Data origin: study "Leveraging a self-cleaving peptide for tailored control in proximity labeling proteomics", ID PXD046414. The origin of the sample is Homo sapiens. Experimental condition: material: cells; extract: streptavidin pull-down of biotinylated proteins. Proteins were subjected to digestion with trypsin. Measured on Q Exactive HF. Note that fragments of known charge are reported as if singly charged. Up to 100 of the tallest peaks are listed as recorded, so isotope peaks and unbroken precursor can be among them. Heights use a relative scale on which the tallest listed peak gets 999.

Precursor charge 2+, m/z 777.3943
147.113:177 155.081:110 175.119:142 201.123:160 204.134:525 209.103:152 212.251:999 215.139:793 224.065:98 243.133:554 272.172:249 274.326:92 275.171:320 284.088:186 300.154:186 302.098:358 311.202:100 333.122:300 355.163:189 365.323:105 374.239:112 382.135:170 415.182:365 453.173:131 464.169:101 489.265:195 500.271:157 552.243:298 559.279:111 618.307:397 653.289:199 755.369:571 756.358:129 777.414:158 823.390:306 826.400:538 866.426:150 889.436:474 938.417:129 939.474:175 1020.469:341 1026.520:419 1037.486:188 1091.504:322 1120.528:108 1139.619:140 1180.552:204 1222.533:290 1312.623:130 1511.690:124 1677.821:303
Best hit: LEGDLSLAHEDVAGK
ID confidence: near certain, 99%
Lower-ranked matches: none in contention
Mods: none | Molecular formula: C66H108N18O25 | Monoisotopic mass: 1552.7733 Da | Explained intensity: 50% | Backbone bonds with an ion: 12 of 14 | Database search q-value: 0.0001 | Organism: Homo sapiens | Neutral mass: 1552.774 Da | Stretches of unproven order: L1-E2, S6-L7
Ion assignments:
147.113,y1 +K
204.134,y2 +G
275.171,y3 +A
374.239,y4 +V
489.265,y5 +D
618.307,y6 +E
755.369,y7 +H
826.400,y8 +A
1026.520,y10 +SL
1139.619,y11 +L
243.133,b2 +LE
300.154,b3 +G
415.182,b4 +D
1180.552,b11
215.139,a2
201.123,int(LS)
209.103,int(AH)
284.088,int(EGD-H2O)
302.098,int(EGD)
382.135,int(HED)
453.173,int(AHED)